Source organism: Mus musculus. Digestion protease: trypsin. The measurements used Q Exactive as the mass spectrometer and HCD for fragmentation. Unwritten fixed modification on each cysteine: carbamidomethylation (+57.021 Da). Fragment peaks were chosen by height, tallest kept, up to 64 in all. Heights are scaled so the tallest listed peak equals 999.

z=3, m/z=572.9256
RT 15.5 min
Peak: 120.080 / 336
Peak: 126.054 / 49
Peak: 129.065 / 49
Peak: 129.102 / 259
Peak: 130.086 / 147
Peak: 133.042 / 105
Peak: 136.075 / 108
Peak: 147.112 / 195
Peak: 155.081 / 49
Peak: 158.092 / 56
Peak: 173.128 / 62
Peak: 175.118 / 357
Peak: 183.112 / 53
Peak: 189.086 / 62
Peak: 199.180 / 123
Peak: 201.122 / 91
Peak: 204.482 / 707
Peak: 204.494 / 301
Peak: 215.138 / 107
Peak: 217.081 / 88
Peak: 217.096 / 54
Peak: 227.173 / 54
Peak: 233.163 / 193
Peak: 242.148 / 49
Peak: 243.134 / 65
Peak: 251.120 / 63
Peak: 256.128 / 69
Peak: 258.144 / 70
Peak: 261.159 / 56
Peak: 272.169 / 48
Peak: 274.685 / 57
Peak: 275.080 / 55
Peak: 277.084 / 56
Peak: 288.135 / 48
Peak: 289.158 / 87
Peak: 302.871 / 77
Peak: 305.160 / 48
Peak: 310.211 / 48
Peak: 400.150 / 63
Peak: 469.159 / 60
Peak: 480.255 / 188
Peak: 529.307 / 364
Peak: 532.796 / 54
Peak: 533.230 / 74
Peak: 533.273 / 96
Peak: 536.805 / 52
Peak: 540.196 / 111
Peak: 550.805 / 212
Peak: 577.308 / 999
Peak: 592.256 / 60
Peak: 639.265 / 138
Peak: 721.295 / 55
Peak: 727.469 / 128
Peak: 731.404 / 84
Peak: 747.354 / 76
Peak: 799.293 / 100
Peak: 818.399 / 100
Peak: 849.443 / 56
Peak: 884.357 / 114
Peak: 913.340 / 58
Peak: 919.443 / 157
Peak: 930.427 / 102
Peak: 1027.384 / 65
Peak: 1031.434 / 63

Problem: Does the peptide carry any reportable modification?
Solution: No modification to report.

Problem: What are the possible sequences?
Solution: {"CGNHAVCNNLPGTFR": "high"}

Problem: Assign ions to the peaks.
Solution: y1 = 175.12 | y4 = 480.26 | y5 = 577.31 | y5²⁺ = 289.16 | b4 = 469.16 | b5 = 540.20 | b6 = 639.27 | b7 = 799.29 | b7²⁺ = 400.15 | b8 = 913.34 | b9 = 1027.38 | y1-NH3 = 158.09 | y2-NH3 = 305.16 | a1 = 133.04 | internal PGT = 256.13 | imm. F = 120.08